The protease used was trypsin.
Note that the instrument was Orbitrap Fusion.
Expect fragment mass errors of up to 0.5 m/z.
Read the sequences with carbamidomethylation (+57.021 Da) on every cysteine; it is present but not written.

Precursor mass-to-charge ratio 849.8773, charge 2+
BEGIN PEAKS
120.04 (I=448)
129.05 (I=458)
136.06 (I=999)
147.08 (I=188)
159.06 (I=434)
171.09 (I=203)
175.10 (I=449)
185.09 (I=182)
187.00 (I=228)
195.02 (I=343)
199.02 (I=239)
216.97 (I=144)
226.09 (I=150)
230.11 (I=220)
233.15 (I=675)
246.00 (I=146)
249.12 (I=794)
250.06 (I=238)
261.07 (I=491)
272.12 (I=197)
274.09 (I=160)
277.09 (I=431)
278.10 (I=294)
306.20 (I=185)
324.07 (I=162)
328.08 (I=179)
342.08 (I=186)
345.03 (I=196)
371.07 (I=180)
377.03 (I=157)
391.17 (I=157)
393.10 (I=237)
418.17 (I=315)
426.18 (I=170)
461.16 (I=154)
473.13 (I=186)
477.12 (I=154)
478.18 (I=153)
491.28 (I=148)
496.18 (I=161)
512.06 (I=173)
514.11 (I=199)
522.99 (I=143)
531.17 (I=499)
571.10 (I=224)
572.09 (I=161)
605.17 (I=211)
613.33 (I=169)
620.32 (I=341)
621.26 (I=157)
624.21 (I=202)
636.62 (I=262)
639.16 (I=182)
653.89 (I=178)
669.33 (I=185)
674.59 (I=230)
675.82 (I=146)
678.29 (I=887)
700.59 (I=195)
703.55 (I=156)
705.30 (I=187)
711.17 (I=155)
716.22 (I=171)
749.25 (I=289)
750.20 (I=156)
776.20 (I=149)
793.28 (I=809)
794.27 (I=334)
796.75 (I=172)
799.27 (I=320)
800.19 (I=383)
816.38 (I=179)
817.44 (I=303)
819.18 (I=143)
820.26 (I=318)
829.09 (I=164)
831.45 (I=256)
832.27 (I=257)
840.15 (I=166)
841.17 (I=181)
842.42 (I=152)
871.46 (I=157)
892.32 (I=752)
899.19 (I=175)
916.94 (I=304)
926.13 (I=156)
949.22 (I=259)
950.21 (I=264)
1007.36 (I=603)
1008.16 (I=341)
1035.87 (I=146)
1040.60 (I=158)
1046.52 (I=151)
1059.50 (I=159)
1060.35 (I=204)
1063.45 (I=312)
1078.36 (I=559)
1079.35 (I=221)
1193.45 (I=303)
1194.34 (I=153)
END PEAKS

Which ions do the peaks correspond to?
175.10 is y1 +R; 306.20 is y2 +M; 377.03 is y3 +A; 478.18 is y4 +T; 620.32 is y6 +AA; 749.25 is y7 +E; 820.26 is y8 +A; 1063.45 is y10 +NE; 261.07 is b2 +FI; 461.16 is y4-NH3; 233.15 is a2; 477.12 is a4; 621.26 is y6 isotope

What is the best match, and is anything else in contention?
FIEDMNEAEAATAMR, probability 99%

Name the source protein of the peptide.
Ubiquitin carboxyl-terminal hydrolase (Usp14, Q9VKZ8, Drosophila melanogaster), residues 87 to 101.

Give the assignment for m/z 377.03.
You are looking at y3 at m/z 377.03, which corresponds to the last 3 residues (AMR), charge 1+.

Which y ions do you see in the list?
y1, y2, y3, y4, y6, y7, y8 and y10.